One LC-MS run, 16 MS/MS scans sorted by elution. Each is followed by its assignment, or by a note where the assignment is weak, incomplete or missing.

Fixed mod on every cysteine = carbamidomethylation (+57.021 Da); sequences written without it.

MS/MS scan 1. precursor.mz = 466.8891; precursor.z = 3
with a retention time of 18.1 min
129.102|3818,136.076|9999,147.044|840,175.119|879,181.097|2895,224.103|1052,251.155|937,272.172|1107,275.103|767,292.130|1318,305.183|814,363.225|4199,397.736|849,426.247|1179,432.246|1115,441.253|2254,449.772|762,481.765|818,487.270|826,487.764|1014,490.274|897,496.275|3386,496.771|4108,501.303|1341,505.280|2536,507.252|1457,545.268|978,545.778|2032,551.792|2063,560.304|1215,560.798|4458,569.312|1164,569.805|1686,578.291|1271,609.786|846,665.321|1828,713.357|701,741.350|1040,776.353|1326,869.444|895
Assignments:
175.119  y(1)
272.172  y(2)
363.225  y(6)^2+
292.130  b(2)
397.736  y(7)-98^2+
441.253  y(8)-98^2+
505.280  y(9)-98^2+
545.268  y(9)-18^2+
569.312  y(10)-98^2+
609.786  y(10)-17^2+
275.103  b(2)-17
136.076  imm(Y)
Sequence: YQQSS(+79.97)PSRLPR
Confidence: high, 90%
Mass error: +0.1 ppm; Bond coverage: 4 of 10; Observed mass: 1397.645 Da

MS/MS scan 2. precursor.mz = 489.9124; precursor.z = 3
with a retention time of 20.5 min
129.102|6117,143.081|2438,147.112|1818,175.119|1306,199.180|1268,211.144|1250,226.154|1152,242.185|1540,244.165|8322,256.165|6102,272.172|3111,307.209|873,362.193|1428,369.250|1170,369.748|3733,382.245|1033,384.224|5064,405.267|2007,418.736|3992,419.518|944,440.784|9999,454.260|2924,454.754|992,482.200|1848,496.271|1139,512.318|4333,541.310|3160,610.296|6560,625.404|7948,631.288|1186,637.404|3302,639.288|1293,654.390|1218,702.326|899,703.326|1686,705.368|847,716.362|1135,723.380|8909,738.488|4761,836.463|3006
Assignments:
175.119  y(1)
272.172  y(2)
639.288  y(5)
129.102  b(2)^2+
716.362  b(6)
541.310  y(5)-98
654.390  y(6)-98
Sequence: KKEQSDISIS(+79.97)PR
Confidence: moderate, 75%
Other possibilities: KKEQSDIS(+79.97)ISPR, very low, 15%
Same sequence; the site is what is uncertain.
Observed mass: 1466.715 Da

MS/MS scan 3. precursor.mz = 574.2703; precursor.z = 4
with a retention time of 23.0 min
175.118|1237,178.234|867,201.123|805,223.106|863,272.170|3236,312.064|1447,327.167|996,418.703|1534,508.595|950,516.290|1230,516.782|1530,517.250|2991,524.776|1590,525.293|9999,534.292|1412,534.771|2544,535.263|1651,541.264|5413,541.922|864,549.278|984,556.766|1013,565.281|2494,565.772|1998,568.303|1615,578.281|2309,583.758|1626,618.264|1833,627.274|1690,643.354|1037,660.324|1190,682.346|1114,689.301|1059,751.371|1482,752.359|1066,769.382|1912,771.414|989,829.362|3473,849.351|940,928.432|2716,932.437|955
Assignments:
583.758  y(11)^2+
627.274  y(12)^2+
829.362  b(7)
928.432  b(8)
534.771  y(11)-98^2+
578.281  y(12)-98^2+
618.264  y(12)-18^2+
Sequence: SPERTEEVLSPDGSPSKS(+79.97)PSK
Confidence: very low, 30%
Other possibilities: SPERTEEVLSPDGS(+79.97)PSKSPSK, very low, 15%; SPERTEEVLSPDGSPSKSPS(+79.97)K, very low, 10%; SPERTEEVLSPDGSPS(+79.97)KSPSK, very low, 5%
Same sequence; the site is what is uncertain.
Observed mass: 2293.052 Da

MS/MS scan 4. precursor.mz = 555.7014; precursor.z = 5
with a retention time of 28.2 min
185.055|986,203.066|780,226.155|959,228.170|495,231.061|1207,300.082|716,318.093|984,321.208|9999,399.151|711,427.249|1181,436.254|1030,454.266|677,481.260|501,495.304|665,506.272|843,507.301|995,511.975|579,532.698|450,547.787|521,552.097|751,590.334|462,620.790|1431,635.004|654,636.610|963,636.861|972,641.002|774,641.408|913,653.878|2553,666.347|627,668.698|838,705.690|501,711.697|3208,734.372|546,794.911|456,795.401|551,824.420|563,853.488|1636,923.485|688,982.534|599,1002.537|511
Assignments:
641.408  y(5)
321.208  y(5)^2+
853.488  y(7)
427.249  y(7)^2+
982.534  y(8)
653.878  y(11)^2+
436.254  y(11)^3+
511.975  y(13)^3+
1002.537  y(17)^2+
668.698  y(17)^3+
231.061  b(2)
318.093  b(3)
620.790  b(11)^2+
734.372  b(13)^2+
641.002  b(17)^3+
711.697  b(19)^3+
300.082  b(3)-18
399.151  b(4)-18
203.066  a(2)
552.097  precursor-17^5+
226.155  internal KP
228.170  internal VK
454.266  internal PVKE
495.304  internal IRPQ
666.347  internal PVKEPD
Sequence: DDSVKPKPEEDVKPVKEPDIRPQK isolated at M+1
Confidence: high, 90%
Bond coverage: 8 of 23; Observed mass: 2773.471 Da (M+1 peak)

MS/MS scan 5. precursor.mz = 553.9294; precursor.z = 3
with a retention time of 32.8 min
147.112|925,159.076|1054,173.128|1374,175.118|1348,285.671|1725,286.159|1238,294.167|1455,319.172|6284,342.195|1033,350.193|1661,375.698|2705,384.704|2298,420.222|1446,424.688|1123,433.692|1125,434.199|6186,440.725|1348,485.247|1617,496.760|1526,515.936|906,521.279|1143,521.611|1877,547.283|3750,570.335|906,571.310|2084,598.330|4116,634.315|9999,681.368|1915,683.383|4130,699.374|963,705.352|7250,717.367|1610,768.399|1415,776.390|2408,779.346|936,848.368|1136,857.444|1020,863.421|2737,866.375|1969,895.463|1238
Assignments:
175.118  y(1)
319.172  y(3)
434.199  y(4)
547.283  y(5)
634.315  y(6)
705.352  y(7)
776.390  y(8)
863.421  y(9)
485.247  b(5)-98
598.330  b(6)-98
699.374  b(7)-98
779.346  b(7)-18
350.193  b(7)-98^2+
866.375  b(8)-18
433.692  b(8)-18^2+
857.444  b(9)-98
159.076  internal SA
Sequence: SRTAS(+79.97)LTSAASIDGSR
Confidence: low, 50%
Other possibilities: S(+79.97)RTASLTSAASIDGSR, very low, 30%; SRT(+79.97)ASLTSAASIDGSR, very low, 15%
Same sequence; the site is what is uncertain.
Observed mass: 1658.766 Da

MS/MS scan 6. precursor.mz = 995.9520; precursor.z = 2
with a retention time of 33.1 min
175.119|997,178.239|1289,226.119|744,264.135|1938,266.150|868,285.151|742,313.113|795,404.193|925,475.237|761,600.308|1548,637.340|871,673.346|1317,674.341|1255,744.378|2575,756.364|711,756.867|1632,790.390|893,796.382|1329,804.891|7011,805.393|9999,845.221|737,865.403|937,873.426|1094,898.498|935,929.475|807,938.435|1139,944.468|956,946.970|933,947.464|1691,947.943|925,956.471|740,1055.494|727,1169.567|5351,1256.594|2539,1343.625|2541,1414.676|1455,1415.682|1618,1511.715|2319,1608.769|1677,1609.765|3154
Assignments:
175.119  y(1)
475.237  y(4)
673.346  y(6)
744.378  y(7)
873.426  y(8)
944.468  y(9)
1169.567  y(11)
1256.594  y(12)
1343.625  y(13)
1414.676  y(14)
1511.715  y(15)
756.364  y(15)^2+
1608.769  y(16)
804.891  y(16)^2+
1055.494  y(10)-17
796.382  y(16)-17^2+
285.151  b(3)-98
637.340  b(7)-98
946.970  precursor-98^2+
226.119  internal PQ
266.150  internal PPA
805.393  y(16)^2+ M+1
947.464  precursor-98^2+ M+1
1415.682  y(14) M+1
1609.765  y(16) M+1
Sequence: KSS(+79.97)PPASSPQAEAPTGGWR
Confidence: high, 85%
Other possibilities: KS(+79.97)SPPASSPQAEAPTGGWR, very low, 15%
Same sequence; the site is what is uncertain.
Mass error: -2.6 ppm; Bond coverage: 12 of 18; Observed mass: 1989.889 Da

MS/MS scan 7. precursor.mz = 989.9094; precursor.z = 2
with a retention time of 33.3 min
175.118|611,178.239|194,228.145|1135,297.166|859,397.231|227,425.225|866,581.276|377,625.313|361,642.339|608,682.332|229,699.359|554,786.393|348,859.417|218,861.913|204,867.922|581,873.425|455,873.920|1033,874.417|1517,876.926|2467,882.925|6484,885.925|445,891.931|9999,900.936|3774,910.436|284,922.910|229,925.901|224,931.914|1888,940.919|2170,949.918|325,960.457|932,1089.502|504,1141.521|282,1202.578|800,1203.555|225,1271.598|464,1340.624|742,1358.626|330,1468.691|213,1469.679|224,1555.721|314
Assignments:
175.118  y(1)
642.339  y(5)
699.359  y(6)
786.393  y(7)
873.425  y(8)
960.457  y(9)
1089.502  y(10)
1202.578  y(11)
228.145  b(2)
625.313  y(5)-17
682.332  y(6)-17
1271.598  y(12)-98
1358.626  y(13)-98
297.166  b(3)-98
425.225  b(4)-98
940.919  precursor-98^2+
Sequence: RAS(+79.97)QSS(+79.97)LESSSGPPCIR
Confidence: moderate, 70%
Other possibilities: RAS(+79.97)QS(+79.97)SLESSSGPPCIR, very low, 25%
Same sequence; the site is what is uncertain.
Observed mass: 1977.804 Da

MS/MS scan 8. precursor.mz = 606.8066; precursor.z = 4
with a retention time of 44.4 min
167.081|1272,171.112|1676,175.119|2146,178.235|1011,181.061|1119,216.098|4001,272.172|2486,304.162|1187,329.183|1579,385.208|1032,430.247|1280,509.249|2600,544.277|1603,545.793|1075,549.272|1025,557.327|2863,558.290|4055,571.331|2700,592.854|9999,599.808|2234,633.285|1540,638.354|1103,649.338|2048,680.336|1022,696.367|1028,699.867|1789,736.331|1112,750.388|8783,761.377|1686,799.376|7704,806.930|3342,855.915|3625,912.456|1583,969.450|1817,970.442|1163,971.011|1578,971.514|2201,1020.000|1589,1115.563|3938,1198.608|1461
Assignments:
175.119  y(1)
304.162  y(2)
633.285  y(5)
761.377  y(6)
1115.563  y(9)
558.290  y(9)^2+
799.376  y(13)^2+
855.915  y(14)^2+
912.456  y(15)^2+
1020.000  y(17)^2+
680.336  y(17)^3+
171.112  b(2)
1198.608  y(10)-98
599.808  y(10)-98^2+
649.338  y(11)-98^2+
699.867  y(12)-98^2+
750.388  y(13)-98^2+
806.930  y(14)-98^2+
971.011  y(17)-98^2+
696.367  b(7)-18
216.098  internal SQ
329.183  internal ISQ
971.514  y(17)-98^2+ M+1
Sequence: GISQTNLITTVT(+79.97)PEKKAEEER
Confidence: very high, 99%
Mass error: +1.2 ppm; Bond coverage: 10 of 20; Observed mass: 2423.197 Da

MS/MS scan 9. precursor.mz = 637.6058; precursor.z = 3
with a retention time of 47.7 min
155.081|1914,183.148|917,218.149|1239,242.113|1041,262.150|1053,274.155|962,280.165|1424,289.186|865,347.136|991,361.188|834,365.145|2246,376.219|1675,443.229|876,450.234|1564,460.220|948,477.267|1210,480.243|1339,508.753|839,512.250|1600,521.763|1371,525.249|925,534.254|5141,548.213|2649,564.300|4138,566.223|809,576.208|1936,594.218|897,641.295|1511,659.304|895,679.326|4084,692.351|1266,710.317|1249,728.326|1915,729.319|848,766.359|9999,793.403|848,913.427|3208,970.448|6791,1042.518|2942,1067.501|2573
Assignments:
218.149  y(2)
289.186  y(3)
376.219  y(4)
477.267  y(5)
564.300  y(6)
679.326  y(7)
766.359  y(8)
913.427  y(9)
970.448  y(10)
1067.501  y(11)
534.254  y(11)^2+
659.304  y(13)^2+
594.218  b(5)
525.249  y(11)-18^2+
576.208  b(5)-18
566.223  a(5)
155.081  internal PG
242.113  internal SPG
Sequence: ESS(+79.97)PLYSPGFSDSTSAAK
Confidence: moderate, 75%
Other possibilities: ES(+79.97)SPLYSPGFSDSTSAAK, very low, 20%
Same sequence; the site is what is uncertain.
Observed mass: 1909.796 Da

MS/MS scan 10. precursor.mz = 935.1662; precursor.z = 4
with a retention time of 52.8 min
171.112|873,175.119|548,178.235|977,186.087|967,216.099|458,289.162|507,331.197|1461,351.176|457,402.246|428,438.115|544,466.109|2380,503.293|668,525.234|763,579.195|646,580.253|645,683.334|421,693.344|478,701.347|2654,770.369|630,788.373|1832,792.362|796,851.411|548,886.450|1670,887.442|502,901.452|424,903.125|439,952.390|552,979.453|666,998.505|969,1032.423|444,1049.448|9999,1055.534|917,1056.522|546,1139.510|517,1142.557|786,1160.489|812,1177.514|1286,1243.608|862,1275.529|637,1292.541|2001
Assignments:
331.197  y(3)
701.347  y(7)
351.176  y(7)^2+
788.373  y(8)
901.452  y(9)
998.505  y(10)
1055.534  y(11)
1142.557  y(12)
1243.608  y(13)
171.112  b(2)
683.334  y(7)-18
770.369  y(8)-18
Sequence: GLGQMTTNADTDGDS(+79.97)YKDKTESVTSGPLSPEGSPSK
Confidence: very low, 20%
Other possibilities: GLGQMTTNADTDGDSYKDKTES(+79.97)VTSGPLSPEGSPSK, very low, 20%; GLGQMTTNADT(+79.97)DGDSYKDKTESVTSGPLSPEGSPSK, very low, 10%; GLGQMT(+79.97)TNADTDGDSYKDKTESVTSGPLSPEGSPSK, very low, 10%
Same sequence; the site is what is uncertain.
Observed mass: 3736.636 Da

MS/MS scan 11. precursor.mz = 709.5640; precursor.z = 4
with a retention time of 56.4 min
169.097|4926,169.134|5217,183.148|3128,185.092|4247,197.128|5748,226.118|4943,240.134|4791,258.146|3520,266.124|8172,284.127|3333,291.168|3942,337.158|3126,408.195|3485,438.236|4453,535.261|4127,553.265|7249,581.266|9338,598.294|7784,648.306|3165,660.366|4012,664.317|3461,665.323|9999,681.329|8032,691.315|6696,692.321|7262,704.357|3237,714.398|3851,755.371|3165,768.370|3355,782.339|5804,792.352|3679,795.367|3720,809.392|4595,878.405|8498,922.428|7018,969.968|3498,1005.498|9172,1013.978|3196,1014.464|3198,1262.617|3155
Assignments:
291.168  y(3)
438.236  y(4)
553.265  y(5)
681.329  y(6)
809.392  y(7)
1005.498  y(9)
1262.617  y(11)
878.405  y(15)^2+
1013.978  y(18)^2+
535.261  y(5)-18
792.352  y(7)-17
969.968  y(17)-17^2+
782.339  b(9)-98
240.134  internal PAA
Sequence: TEGDS(+79.97)PAAALSPQMHQEPVQQDFSGK
Confidence: low, 55%
Other possibilities: T(+79.97)EGDSPAAALSPQMHQEPVQQDFSGK, very low, 30%; TEGDSPAAALS(+79.97)PQMHQEPVQQDFSGK, very low, 5%
Same sequence; the site is what is uncertain.
Observed mass: 2834.227 Da

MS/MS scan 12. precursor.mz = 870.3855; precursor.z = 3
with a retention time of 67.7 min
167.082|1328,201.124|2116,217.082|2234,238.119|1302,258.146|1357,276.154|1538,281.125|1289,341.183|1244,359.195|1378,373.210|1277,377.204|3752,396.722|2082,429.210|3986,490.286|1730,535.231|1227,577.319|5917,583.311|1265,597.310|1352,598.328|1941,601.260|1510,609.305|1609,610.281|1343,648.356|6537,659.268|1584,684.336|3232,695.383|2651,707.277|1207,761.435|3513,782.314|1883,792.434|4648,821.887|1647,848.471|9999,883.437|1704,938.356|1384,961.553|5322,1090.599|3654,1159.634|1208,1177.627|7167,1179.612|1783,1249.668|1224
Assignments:
276.154  y(2)
377.204  y(3)
490.286  y(4)
577.319  y(5)
648.356  y(6)
761.435  y(7)
848.471  y(8)
961.553  y(9)
1090.599  y(10)
1177.627  y(11)
782.314  b(8)
258.146  y(2)-18
359.195  y(3)-18
429.210  b(5)-98
707.277  b(7)-18
684.336  b(8)-98
938.356  b(10)-98
201.124  internal LS
217.082  internal SE
373.210  internal ASLT
Sequence: SSKGS(+79.97)PTGSS(+79.97)PNNASELSLASLTEK
Confidence: moderate, 65%
Other possibilities: SSKGS(+79.97)PTGS(+79.97)SPNNASELSLASLTEK, very low, 10%; SS(+79.97)KGSPTGSS(+79.97)PNNASELSLASLTEK, very low, 10%
Same sequence; the site is what is uncertain.
Observed mass: 2608.135 Da

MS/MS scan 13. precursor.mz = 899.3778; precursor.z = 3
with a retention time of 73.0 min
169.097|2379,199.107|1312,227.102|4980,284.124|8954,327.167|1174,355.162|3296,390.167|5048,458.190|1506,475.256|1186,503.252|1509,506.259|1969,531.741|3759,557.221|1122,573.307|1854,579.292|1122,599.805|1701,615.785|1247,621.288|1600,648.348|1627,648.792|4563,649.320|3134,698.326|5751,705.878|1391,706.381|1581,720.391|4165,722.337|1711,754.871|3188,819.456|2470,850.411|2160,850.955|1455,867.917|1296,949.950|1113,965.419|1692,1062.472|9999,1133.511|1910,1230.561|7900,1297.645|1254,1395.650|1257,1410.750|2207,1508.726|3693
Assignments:
720.391  y(8)
819.456  y(9)
557.221  b(6)-98
Sequence: S(+79.97)DDGLSTASS(+79.97)PEPGTSDLVGSASSALK
Confidence: very low, 10%
Other possibilities: SDDGLSTASS(+79.97)PEPGTS(+79.97)DLVGSASSALK, very low, 5%; S(+79.97)DDGLSTASSPEPGTS(+79.97)DLVGSASSALK, very low, 5%
Same sequence; the site is what is uncertain.
Observed mass: 2695.112 Da

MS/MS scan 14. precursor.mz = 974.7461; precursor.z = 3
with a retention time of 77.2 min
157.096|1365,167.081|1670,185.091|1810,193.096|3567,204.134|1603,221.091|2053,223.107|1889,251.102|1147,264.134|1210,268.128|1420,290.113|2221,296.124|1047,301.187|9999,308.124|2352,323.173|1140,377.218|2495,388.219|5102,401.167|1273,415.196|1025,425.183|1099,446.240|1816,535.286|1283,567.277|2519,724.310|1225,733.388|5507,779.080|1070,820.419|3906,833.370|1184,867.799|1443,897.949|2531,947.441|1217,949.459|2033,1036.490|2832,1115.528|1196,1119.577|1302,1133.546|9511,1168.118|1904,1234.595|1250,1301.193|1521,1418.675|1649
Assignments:
204.134  y(2)
301.187  y(3)
388.219  y(4)
535.286  y(5)
733.388  y(7)
820.419  y(8)
949.459  y(9)
1036.490  y(10)
1133.546  y(11)
567.277  y(11)^2+
1234.595  y(12)
1418.675  y(14)
221.091  b(2)
308.124  b(3)
1115.528  y(11)-18
897.949  y(18)-98^2+
290.113  b(3)-18
193.096  a(2)
157.096  internal PS-28
167.081  internal PS-18
185.091  internal PS
223.107  internal YS-28
251.102  internal YS
401.167  internal PSES
Sequence: GYSYFTGSS(+79.97)PPLS(+79.97)PSTPSESPTFSPGK
Confidence: low, 60%
Other possibilities: GYSYFT(+79.97)GSSPPLS(+79.97)PSTPSESPTFSPGK, very low, 15%; GYSYFTGS(+79.97)SPPLS(+79.97)PSTPSESPTFSPGK, very low, 15%
Same sequence; the site is what is uncertain.
Observed mass: 2921.216 Da

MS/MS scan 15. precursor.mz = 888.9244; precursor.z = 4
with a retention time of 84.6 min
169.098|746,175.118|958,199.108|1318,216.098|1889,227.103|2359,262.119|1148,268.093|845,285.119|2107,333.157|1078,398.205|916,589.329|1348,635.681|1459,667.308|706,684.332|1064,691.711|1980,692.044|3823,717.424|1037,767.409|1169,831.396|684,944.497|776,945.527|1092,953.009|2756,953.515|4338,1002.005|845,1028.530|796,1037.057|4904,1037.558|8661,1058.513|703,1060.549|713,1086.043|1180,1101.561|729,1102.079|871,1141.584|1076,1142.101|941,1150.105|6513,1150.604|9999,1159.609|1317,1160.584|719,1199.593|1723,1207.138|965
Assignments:
175.118  y(1)
589.329  y(5)
717.424  y(6)
945.527  y(8)
1002.005  y(17)^2+
1086.043  y(19)^2+
216.098  b(2)
953.009  y(17)-98^2+
1037.057  y(19)-98^2+
1150.105  y(21)-98^2+
285.119  b(3)-98
398.205  b(4)-98
684.332  b(7)-98
831.396  b(8)-98
169.098  internal PA
199.108  internal PE-28
227.103  internal PE
262.119  internal FN
333.157  internal NAF
953.515  y(17)-98^2+ M+1
1037.558  y(19)-98^2+ M+1
1150.604  y(21)-98^2+ M+1
Sequence: SQS(+79.97)LTNAFNLPEPAPPRPSLS(+79.97)QDEVKAETIR
Confidence: low, 40%
Other possibilities: SQS(+79.97)LTNAFNLPEPAPPRPS(+79.97)LSQDEVKAETIR, very low, 35%; SQSLT(+79.97)NAFNLPEPAPPRPSLS(+79.97)QDEVKAETIR, very low, 5%; SQSLT(+79.97)NAFNLPEPAPPRPS(+79.97)LSQDEVKAETIR, very low, 5%
Same sequence; the site is what is uncertain.
Observed mass: 3551.668 Da

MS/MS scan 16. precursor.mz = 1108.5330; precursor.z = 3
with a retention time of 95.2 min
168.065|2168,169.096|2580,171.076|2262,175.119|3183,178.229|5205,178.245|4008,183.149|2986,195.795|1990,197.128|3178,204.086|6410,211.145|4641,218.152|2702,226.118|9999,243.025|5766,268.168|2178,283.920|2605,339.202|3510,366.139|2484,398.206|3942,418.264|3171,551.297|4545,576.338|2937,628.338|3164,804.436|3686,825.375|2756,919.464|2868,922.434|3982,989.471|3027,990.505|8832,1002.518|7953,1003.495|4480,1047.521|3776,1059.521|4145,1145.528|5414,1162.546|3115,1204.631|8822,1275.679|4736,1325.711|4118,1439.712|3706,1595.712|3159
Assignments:
218.152  y(2)
418.264  y(4)
576.338  y(6)
804.436  y(8)
919.464  y(9)
990.505  y(10)
1204.631  y(12)
1275.679  y(13)
551.297  b(5)
339.202  internal PQL
Sequence: HLSNVSS(+79.97)TGSIDMVDSPQLATLADEVSASLAK
Confidence: very low, 25%
Other possibilities: HLSNVS(+79.97)STGSIDMVDSPQLATLADEVSASLAK, very low, 20%; HLSNVSSTGS(+79.97)IDMVDSPQLATLADEVSASLAK, very low, 20%; HLSNVSST(+79.97)GSIDMVDSPQLATLADEVSASLAK, very low, 10%
Same sequence; the site is what is uncertain.
Observed mass: 3322.577 Da

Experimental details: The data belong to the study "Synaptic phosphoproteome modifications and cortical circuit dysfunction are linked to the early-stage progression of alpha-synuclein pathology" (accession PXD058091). Sample source (organism): Mus musculus. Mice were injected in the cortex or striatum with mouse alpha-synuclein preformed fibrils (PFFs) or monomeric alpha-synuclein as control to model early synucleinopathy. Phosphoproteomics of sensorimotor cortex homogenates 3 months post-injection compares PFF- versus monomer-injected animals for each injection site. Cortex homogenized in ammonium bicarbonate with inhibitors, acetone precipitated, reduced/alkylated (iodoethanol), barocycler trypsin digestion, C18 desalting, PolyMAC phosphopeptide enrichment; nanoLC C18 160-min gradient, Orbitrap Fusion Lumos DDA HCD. Sample conditions: strain: C57; material: sensorimotor cortex homogenate; treatment: alpha-synuclein preformed fibrils; time: 3 months post-injection; extract: phosphopeptide enrichment (PolyMAC). Protein digestion was performed with trypsin. Instrument used: Orbitrap Fusion Lumos. Fragmentation used: HCD.